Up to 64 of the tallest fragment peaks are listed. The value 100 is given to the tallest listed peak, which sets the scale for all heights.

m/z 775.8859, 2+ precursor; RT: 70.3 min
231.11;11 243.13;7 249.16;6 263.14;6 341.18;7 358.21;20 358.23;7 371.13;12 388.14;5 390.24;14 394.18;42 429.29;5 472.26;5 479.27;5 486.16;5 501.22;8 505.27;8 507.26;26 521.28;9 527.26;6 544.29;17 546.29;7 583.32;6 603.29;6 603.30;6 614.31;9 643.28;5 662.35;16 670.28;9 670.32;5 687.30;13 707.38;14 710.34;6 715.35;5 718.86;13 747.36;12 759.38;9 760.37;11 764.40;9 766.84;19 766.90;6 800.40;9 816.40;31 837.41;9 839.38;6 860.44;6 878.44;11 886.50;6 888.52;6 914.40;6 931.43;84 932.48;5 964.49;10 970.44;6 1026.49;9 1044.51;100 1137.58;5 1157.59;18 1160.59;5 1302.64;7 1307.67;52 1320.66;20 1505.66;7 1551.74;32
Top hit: MVYLLDGSQWPNK, 0.99
PTMs: none
Elemental formula: C71H107N17O20S
Calculated monoisotopic mass: 1549.7599 Da
Mass error: -1.7 ppm
Matched intensity: 49%
Bonds covered: 8 of 12
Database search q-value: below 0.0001
Neutral mass: 1549.757 Da
Stretches of unproven order: M1-V2, S8-Q9, P11-K13
Peaks accounted for: 358.21: y3 | 544.29: y4 | 759.38: y6 | 816.40: y7 | 931.43: y8 | 1044.51: y9 | 1157.59: y10 | 1320.66: y11 | 231.11: b2 | 394.18: b3 | 507.26: b4 | 341.18: y3-NH3 | 527.26: y4-NH3 | 914.40: y8-NH3 | 1026.49: y9-H2O | 1302.64: y11-H2O | 263.14: internal-VY | 388.14: internal-DGSQ

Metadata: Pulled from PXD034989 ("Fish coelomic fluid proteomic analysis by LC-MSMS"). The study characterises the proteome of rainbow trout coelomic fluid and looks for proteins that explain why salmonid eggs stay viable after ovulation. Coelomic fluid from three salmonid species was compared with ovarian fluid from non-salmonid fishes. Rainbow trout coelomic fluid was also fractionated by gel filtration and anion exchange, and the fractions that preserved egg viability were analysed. The enzyme used for digestion was trypsin. The experiment used timsTOF Pro as its mass spectrometer.